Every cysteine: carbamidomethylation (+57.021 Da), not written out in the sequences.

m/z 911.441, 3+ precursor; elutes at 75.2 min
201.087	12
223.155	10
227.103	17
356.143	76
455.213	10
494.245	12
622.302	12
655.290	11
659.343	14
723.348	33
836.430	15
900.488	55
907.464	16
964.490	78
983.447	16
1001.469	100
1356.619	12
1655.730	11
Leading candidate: HIATYDQATPEEVAEIGALTQTAM[Oxidation]R
Match confidence: fairly confident
PTMs: oxidation on M24; Elemental formula: C116H186N32O42S; Calculated monoisotopic mass: 2731.3123 Da; Share of listed intensity explained: 97%; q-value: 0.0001; Observed mass: 2731.301 Da
Peaks accounted for: 201.087 internal-AE, 223.155 a2, 227.103 internal-PE, 356.143 internal-PEE, 455.213 internal-PEEV, 494.245 y4, 622.302 y5, 655.290 internal-PEEVAE, 723.348 y6, 836.430 y7, 900.488 y9-CH4SO, 907.464 y8, 964.490 y9, 983.447 b9-H2O, 1001.469 b9, 1356.619 b12, 1655.730 b15

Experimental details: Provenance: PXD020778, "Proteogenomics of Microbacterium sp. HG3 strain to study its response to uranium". Taxon: Microbacterium sp. Sample details: strain: HG3. Protease used: trypsin. The instrument was Q Exactive HF.